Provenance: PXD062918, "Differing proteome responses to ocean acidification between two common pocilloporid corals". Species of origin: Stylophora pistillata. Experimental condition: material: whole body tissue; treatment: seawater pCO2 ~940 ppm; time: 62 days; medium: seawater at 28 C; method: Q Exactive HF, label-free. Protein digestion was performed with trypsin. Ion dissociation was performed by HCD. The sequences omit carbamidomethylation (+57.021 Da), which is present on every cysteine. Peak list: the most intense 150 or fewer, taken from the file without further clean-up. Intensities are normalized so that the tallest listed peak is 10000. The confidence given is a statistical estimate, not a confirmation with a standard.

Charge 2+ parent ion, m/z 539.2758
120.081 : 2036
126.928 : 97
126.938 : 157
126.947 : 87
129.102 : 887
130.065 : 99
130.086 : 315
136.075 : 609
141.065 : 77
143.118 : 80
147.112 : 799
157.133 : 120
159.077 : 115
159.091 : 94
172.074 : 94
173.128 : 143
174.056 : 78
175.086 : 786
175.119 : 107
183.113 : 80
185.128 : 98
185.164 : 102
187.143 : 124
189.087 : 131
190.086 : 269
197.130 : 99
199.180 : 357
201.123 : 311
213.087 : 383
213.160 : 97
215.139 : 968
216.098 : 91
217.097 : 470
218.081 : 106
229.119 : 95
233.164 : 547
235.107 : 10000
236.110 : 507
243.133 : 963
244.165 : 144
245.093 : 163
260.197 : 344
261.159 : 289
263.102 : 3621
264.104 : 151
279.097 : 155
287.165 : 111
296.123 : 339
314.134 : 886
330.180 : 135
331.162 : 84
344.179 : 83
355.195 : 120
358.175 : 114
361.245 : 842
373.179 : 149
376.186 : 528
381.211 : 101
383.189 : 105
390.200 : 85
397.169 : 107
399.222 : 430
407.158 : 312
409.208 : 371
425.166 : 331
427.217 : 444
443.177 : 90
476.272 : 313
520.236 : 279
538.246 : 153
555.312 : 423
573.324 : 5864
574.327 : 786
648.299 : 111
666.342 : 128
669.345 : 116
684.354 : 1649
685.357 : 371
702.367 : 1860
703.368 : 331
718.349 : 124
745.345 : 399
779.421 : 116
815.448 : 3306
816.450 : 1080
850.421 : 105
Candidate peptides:
- DFLEPDTIK 99%
Mass error: -1.8 ppm | Bonds covered: 7 of 8 | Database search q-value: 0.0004 | Protein match: Endoplasmin (Hsp90b1, A0A2B4RPD3) | Organism: Stylophora pistillata
Assigned peaks:
120.081: imm(F)
129.102: y1-H2O
130.086: y1-NH3
147.112: y1
187.143: internal-TI-CO
197.130: internal-TI-H2O
213.087: internal-PD
215.139: internal-TI
233.164: internal-FL-CO
235.107: a2
236.110: a2 13C
243.133: internal-LE
245.093: b2-H2O
260.197: y2
261.159: internal-FL
263.102: b2
264.104: b2 13C
287.165: y5^2
296.123: internal-PDT-H2O
314.134: internal-PDT
358.175: b3-H2O
361.245: y3
376.186: b3
390.200: internal-FLE
399.222: y7-H2O^2
427.217: internal-PDTI
443.177: internal-EPDT
476.272: y4
555.312: y5-H2O
573.324: y5
574.327: y5 13C
684.354: y6-H2O
685.357: y6-H2O 13C
702.367: y6
703.368: y6 13C
815.448: y7
816.450: y7 13C